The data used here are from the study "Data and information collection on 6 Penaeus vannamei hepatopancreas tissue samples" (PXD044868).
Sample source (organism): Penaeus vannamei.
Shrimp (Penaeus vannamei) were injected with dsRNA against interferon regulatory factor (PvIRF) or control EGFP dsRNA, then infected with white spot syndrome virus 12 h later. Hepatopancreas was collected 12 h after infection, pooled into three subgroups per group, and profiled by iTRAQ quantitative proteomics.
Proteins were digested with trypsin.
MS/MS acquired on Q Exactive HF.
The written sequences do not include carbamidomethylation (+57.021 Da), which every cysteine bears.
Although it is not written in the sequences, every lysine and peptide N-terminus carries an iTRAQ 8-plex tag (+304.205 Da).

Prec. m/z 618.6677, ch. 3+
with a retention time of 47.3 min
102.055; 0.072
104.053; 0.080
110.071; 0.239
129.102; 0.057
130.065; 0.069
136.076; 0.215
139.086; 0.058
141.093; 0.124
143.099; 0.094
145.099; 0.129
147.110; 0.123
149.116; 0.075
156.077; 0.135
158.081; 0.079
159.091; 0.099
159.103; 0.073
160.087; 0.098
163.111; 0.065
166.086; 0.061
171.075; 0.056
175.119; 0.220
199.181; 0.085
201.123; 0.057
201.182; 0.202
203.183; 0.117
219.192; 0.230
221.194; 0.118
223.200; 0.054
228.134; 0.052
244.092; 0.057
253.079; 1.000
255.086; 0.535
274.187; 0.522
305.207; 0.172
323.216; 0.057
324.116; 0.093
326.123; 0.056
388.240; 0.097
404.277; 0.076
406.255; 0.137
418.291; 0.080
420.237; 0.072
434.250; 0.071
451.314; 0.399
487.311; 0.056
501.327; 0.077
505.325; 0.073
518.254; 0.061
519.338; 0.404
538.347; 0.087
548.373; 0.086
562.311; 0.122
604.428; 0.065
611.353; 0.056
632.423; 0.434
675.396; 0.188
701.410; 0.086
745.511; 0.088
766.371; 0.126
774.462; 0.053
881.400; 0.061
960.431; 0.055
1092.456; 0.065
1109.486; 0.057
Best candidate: TLLINNDFTEDVR 0.99
PTMs: only the fixed ones
Formula: C74[13C]7H132N21[15N]O27
Calculated mass: 1852.9837 Da
Protein: Fibronectin type-III domain-containing protein (C7M84_005575, A0A3R7SUM1)
Residues: 1000-1012
Taxon: Penaeus vannamei
Assignments: 274.187 = y2, 632.423 = b3, 519.338 = b2, 175.119 = y1, 406.255 = b1, 766.371 = y6, 745.511 = b4, 501.327 = b2-H2O, 102.055 = imm. E, 604.428 = a3, 1092.456 = y9-NH3, 518.254 = y4, 881.400 = y7, 1109.486 = y9